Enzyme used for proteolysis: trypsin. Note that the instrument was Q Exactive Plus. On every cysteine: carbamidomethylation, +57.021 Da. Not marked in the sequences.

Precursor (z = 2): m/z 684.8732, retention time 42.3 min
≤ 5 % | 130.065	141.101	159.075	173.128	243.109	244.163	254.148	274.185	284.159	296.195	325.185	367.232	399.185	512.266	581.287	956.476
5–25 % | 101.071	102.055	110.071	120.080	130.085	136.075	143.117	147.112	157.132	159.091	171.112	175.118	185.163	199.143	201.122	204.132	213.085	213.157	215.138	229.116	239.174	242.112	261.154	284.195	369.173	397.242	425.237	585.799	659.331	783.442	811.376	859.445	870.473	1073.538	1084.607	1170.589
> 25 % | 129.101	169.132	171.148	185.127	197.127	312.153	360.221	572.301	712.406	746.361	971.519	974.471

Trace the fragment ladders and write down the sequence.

Neutral mass 1367.732 Da (precursor m/z 684.8732, 2+).

y ions, from the C-terminus, starting at water plus a proton (19.018):
y1 147.112: +128.094 = K
y2 204.132: +57.020 = G
y3 261.154: +57.022 = G
y4 360.221: +99.067 = V
y6 572.301: +212.080 = perhaps D + P (order unknown)
y7 659.331: +87.030 = S
y8 746.361: +87.030 = S
y9 859.445: +113.084 = L/I
y10 974.471: +115.026 = D
y11 1073.538: +99.067 = V
y12 1170.589: +97.051 = P
MH+ - last y ion: 198.15 = perhaps V + V

Reading from the N-terminal end, the b series starts at a proton (1.007):
b2 199.143: +198.136 = perhaps V + V
b3 296.195: +97.052 = P

So far the sequence reads [198.136]PVDLSS[212.080]VGGK, with masses in place of the unread parts. Leu and Ile weigh the same, so both are written L.

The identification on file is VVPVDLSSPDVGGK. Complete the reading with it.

VV accounts for the 198.136 gap (calc. 198.137).
PD accounts for the 212.080 gap (calc. 212.080).
The whole peptide comes to 1367.730 Da, against 1367.732 measured.

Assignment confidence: very strong, 99%
Fragment assignments: y1 at 147.112 | y2 at 204.132 | y3 at 261.154 | y4 at 360.221 | y6 at 572.301 | y7 at 659.331 | y8 at 746.361 | y9 at 859.445 | y10 at 974.471 | y11 at 1073.538 | y12 at 1170.589 | y12 2+ at 585.799 | b2 at 199.143 | b3 at 296.195 | y1-H2O at 129.101 | y1-NH3 at 130.085 | a2 at 171.148 | int PVD at 312.153 | int PDVG at 369.173 | int SPDV at 399.185 | int PVDL at 425.237 | int PVDLS at 512.266